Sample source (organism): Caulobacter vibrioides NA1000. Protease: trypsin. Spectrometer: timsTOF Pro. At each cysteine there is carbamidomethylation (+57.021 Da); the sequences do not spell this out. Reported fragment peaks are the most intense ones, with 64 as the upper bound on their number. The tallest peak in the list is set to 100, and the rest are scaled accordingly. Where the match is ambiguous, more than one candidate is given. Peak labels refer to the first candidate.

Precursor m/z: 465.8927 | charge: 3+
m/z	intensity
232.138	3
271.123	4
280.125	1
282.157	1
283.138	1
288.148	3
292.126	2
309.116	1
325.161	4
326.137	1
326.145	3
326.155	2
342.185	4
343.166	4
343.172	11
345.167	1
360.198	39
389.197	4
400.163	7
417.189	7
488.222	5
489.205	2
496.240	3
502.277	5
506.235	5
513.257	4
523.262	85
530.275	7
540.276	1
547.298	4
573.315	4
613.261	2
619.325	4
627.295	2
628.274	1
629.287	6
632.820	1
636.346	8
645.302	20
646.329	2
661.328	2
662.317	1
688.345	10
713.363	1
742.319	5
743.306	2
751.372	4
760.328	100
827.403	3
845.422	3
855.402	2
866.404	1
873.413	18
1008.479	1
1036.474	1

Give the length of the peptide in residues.
11 residues.

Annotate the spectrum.
y2 +GR at 232.138 | y3 +Q at 360.198 | y4 +Y at 523.262 | y5 +L at 636.346 | y6 +D at 751.372 | y7 +D at 866.404 | y10^2+ +REL at 632.820 | b2 +MR at 288.148 | b3 +E at 417.189 | b4 +L at 530.275 | b5 +D at 645.302 | b6 +D at 760.328 | b7 +L at 873.413 | b8 +Y at 1036.474 | y3-17 at 343.172 | y4-17 at 506.235 | y5-17 at 619.325 | b2-17 at 271.123 | b3-17 at 400.163 | b5-18 at 627.295 | b5-17 at 628.274 | b6-18 at 742.319 | b6-17 at 743.306 | b7-18 at 855.402 | a3 at 389.197 | a4 at 502.277 | a7 at 845.422 | a8 at 1008.479 | YQ internal at 292.126

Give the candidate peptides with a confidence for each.
MRELDDLYQGR (99%)

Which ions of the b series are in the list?
b2, b3, b4, b5, b6, b7 and b8.

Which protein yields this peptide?
Alanine dehydrogenase (CCNA_03689, A0A0H3CC84), residues 204 to 214.